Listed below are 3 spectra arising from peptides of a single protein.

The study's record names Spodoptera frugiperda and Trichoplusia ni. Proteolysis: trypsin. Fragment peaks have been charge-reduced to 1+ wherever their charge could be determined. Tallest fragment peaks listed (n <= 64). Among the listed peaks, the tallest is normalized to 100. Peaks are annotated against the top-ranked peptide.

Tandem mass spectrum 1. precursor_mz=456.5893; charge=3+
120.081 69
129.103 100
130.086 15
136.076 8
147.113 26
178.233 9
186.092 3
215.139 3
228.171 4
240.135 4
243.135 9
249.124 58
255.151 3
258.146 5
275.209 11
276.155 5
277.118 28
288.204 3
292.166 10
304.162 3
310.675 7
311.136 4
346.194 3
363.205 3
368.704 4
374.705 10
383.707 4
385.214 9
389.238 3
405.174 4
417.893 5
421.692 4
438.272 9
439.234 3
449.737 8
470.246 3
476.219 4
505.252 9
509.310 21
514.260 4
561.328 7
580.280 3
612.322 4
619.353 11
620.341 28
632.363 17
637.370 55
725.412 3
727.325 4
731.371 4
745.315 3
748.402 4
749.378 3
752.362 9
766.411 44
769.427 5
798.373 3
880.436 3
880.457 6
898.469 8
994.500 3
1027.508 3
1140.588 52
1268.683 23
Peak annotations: 147.113: y1, 276.155: y2, 389.238: y3, 561.328: y5, 632.363: y6, 769.427: y7, 385.214: y7^2, 898.469: y8, 449.737: y8^2, 1027.508: y9, 514.260: y9^2, 1140.588: y10, 1268.683: y11, 228.171: b2, 368.704: b6^2, 129.103: y1-H2O, 130.086: y1-NH3, 258.146: y2-H2O, 880.457: y8-H2O, 505.252: y9-H2O^2
Putative peptide: VKLEEHATALEK
Chance of being right: 99%

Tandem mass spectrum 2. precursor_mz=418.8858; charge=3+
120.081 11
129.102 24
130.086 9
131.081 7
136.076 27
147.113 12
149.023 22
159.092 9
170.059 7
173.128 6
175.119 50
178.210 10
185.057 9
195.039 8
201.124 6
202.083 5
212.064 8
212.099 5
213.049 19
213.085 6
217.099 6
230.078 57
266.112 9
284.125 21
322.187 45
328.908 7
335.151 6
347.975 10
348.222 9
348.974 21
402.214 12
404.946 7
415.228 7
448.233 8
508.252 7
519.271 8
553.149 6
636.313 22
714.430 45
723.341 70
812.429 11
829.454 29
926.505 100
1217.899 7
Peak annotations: 147.113: y1, 131.081: y2^2, 714.430: y6, 829.454: y7, 415.228: y7^2, 926.505: y8, 230.078: b2, 129.102: y1-H2O, 130.086: y1-NH3, 812.429: y7-NH3, 212.064: b2-H2O, 213.049: b2-NH3, 202.083: a2
Putative peptide: DNVPDLRPSNK
Chance of being right: 99%

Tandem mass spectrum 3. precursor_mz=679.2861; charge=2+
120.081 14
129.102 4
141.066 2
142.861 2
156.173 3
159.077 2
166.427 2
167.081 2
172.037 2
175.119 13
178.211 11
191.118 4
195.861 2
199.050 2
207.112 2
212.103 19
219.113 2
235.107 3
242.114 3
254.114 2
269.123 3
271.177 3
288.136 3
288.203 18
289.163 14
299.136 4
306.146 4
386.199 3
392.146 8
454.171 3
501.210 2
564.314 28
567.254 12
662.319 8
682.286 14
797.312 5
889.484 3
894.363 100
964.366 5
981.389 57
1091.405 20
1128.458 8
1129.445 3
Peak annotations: 175.119: y1, 289.163: y2, 567.254: y4, 682.286: y5, 797.312: y6, 894.363: y7, 981.389: y8, 1128.458: y9, 159.077: b2, 964.366: y8-NH3, 141.066: b2-H2O, 212.103: b3-H2O, 191.118: internal AF-CO, 207.112: internal FS-CO, 219.113: internal AF, 235.107: internal FS, 288.136: internal SAF-H2O, 306.146: internal SAF, 120.081: F immonium
Putative peptide: ASAFSPDDYDNR
Chance of being right: 99%

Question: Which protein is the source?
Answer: Uncharacterized protein LOC113495061 isoform X1 (LOC113495061, A0A7E5VME9, Trichoplusia ni).

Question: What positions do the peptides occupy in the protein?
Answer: VKLEEHATALEK (29-40), DNVPDLRPSNK (151-161), ASAFSPDDYDNR (420-431).

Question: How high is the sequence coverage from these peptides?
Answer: They cover 3% of the protein, 35 of its 1045 residues.